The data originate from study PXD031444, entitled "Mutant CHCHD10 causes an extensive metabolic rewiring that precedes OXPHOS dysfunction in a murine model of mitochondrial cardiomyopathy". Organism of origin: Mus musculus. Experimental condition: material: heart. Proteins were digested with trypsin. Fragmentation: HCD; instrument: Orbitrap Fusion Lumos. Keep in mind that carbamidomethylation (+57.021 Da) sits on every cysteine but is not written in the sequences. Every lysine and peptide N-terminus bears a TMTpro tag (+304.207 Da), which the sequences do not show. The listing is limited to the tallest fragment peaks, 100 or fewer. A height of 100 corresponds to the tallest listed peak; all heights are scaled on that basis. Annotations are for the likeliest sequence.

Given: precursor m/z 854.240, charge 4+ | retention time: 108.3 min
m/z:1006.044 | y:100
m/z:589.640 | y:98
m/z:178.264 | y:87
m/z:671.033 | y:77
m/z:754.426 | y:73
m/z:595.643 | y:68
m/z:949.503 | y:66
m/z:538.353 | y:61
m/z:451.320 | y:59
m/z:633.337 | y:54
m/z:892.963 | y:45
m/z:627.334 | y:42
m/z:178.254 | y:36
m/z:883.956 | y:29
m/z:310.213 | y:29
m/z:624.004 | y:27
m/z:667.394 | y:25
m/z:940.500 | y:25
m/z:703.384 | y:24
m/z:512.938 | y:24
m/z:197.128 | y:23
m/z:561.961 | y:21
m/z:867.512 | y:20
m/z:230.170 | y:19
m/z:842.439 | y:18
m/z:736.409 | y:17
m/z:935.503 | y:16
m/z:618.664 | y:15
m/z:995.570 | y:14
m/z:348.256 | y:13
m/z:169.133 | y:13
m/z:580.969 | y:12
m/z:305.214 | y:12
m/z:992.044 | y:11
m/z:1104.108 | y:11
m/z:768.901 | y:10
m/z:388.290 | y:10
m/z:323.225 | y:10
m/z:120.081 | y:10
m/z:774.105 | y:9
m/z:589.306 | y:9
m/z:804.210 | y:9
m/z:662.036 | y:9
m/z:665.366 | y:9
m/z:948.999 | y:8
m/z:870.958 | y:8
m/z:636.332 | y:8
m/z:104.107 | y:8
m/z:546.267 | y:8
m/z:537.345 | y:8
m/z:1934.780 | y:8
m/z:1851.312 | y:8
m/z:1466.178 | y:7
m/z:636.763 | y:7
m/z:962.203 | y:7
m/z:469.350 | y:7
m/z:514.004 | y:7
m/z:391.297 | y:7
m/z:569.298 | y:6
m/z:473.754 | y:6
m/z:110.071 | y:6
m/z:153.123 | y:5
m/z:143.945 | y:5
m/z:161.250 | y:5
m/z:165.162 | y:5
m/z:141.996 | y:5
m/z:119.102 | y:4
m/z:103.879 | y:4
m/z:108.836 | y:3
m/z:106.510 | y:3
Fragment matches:
y1 +K 451.32
y2 +S 538.35
y3 +E 667.39
y4 +S 754.43
y5 +L 867.51
y7 +GA 995.57
b3 +AME 636.33
b8^2 768.90
b8^3 512.94
b9^2 +F 842.44
b9^3 561.96
b10^2 +T 892.96
b10^3 595.64
b11^2 +I 949.50
b11^3 633.34
b12^2 +I 1006.04
b12^3 671.03
b13^3 +P 703.38
b14^2 +V 1104.11
b14^3 736.41
b15^3 +L 774.11
b10-H2O^2 883.96
b11-H2O^2 940.50
a1 348.26
int PV-CO 169.13
int PV 197.13
int IPV 310.21
H immonium 110.07
F immonium 120.08
whole tag 305.21
Proposed peptide: AMESHKDEFTIIPVLVGALSESK
Confidence: 99%
Share of listed intensity explained: 63%; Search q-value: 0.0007; Species: Mus musculus; Order not fixed by the main ion series: A1-E3, S4-E8, G17-A18